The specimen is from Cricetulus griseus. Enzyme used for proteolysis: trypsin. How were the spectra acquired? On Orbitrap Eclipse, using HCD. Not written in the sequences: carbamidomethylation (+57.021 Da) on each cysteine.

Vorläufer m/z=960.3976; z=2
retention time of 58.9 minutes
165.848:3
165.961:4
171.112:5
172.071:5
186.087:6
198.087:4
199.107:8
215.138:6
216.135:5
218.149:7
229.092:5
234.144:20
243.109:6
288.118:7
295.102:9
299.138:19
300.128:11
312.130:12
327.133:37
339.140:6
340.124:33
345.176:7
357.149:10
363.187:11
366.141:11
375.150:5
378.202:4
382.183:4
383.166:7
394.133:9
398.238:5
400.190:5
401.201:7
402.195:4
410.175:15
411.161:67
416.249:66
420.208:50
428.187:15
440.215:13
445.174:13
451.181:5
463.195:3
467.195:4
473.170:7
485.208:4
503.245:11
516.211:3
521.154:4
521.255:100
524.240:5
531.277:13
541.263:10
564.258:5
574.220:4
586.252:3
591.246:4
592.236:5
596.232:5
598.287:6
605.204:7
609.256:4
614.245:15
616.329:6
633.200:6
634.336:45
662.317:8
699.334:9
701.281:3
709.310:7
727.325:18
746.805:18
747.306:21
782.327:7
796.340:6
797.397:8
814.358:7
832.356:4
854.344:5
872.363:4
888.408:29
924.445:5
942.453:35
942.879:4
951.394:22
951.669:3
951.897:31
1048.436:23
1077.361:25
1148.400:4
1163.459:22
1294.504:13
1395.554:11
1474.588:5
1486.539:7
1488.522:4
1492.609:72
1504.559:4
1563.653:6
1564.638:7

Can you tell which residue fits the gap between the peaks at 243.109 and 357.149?
It works out to 114.040, which fits asparagine (N) (residue mass 114.043).

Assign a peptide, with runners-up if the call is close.
1. QGGNAPTMDCPEMDPTAK, 0.99

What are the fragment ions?
171.112,internal-PT-CO
172.071,internal-GN
186.087,b2+
199.107,internal-PT
218.149,y2+
229.092,internal-GGN
243.109,b3+
300.128,internal-GGNA
339.140,b4-H2O+
340.124,b4-NH3+
357.149,b4+
398.238,y4-H2O+
400.190,a5+
410.175,b5-H2O+
411.161,b5-NH3+
416.249,y4+
428.187,b5+
445.174,internal-PTMD
473.170,internal-PEMD
516.211,y9-NH3++
531.277,y5+
605.204,internal-PTMDC
609.256,b7-NH3+
662.317,y6+
746.805,y13++
747.306,y13++ isotope
782.327,y14++
854.344,b9-H2O+
872.363,b9+
888.408,y8+
951.394,prec-H2O++
951.897,prec-NH3++
1048.436,y9+
1163.459,y10+
1294.504,y11+
1395.554,y12+
1474.588,y13-H2O+
1486.539,b14-H2O+
1492.609,y13+
1504.559,b14+
1563.653,y14+

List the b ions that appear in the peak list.
b2, b3, b4, b5, b9 and b14.

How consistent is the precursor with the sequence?
Calc. m/z 960.4002, error -2.8 ppm.

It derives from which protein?
Protein AHNAK2 isoform X2 (Ahnak2, A0A9J7FZR3), residues 5598 to 5615 (other genes whose proteins hold it: 3).

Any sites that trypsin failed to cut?
No, none.